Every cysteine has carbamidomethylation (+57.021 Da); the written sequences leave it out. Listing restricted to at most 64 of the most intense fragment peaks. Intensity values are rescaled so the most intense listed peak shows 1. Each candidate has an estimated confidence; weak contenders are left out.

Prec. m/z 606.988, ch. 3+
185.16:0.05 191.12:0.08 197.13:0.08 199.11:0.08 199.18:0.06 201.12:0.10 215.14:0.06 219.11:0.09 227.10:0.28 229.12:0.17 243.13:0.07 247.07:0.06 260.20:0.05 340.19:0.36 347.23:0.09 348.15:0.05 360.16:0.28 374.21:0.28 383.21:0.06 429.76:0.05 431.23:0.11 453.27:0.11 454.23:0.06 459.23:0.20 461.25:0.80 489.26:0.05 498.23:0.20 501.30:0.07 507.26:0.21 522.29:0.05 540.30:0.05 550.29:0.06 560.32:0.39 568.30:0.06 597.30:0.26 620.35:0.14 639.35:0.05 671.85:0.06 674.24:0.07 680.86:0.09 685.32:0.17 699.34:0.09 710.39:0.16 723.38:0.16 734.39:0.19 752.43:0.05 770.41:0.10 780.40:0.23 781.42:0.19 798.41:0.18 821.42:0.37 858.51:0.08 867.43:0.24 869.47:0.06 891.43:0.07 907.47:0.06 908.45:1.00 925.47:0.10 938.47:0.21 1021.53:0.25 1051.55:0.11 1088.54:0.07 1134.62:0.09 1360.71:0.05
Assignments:
260.20 → y2+ +LK
347.23 → y3+ +S
507.26 → y4+ +C
620.35 → y5+ +L
734.39 → y6+ +N
821.42 → y7+ +S
908.45 → y8+ +S
1021.53 → y9+ +L
1134.62 → y10+ +L
1360.71 → y12+ +PE
680.86 → y12++
229.12 → b2+ +ID
360.16 → b3+ +M
459.23 → b4+ +V
685.32 → b6+ +PE
798.41 → b7+ +L
891.43 → y8-NH3+
671.85 → y12-H2O++
780.40 → b7-H2O+
201.12 → a2+
431.23 → a4+
770.41 → a7+
197.13 → int VP
199.11 → int PE-CO
215.14 → int EL-CO
227.10 → int PE
243.13 → int EL
247.07 → int DM
340.19 → int PEL
453.27 → int PELL
540.30 → int PELLS
ID: IDMVPELLSSNLCSLK, near certain
Modified residues: only the fixed ones
Formula: C78H135N19O26S2
Calculated monoisotopic mass: 1817.9267 Da
Matched intensity: 55%
Cleavages seen: 12 of 15
Protein: Exosome complex exonuclease RRP44 (DIS3, Q9Y2L1)
Residues: 537-552
Precursor neutral mass: 1817.942 Da

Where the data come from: Biological source: Homo sapiens. Recorded for this sample: run type: fraction series; material: cell lysate tryptic digest; method: 2D SCX-RP UHPLC-MS/MS, long gradients; fraction: SCX 20 mM salt step. Proteolysis: trypsin. The experiment used HCD for fragmentation.